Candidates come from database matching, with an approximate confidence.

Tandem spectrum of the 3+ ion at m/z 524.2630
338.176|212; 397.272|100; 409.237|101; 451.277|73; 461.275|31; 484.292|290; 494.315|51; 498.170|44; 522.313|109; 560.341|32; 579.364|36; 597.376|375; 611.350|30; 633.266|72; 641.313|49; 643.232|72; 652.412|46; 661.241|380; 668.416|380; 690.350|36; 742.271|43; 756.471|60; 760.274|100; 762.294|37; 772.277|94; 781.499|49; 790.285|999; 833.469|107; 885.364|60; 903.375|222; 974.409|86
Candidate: LSDSAYEIALSHIK, carrying an aluminium ion in place of three protons (+23.958 Da) at an undetermined site
Confidence: weak
Fragment ions: 484.292 y_4; 579.364 y_5-H2O; 597.376 y_5; 643.232 b_6-H2O; 661.241 b_6; 668.416 y_6; 762.294 a_7; 772.277 b_7-H2O; 781.499 y_7; 790.285 b_7; 885.364 b_8-H2O; 903.375 b_8; 974.409 b_9

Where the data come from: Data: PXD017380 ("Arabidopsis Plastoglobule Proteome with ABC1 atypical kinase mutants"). Source organism: Arabidopsis thaliana. Conditions of this sample: strain: Col-0; time: 2.5 weeks growth; medium: soil, 16 hour photoperiod. The digestion used trypsin. Which instrument? Q Exactive.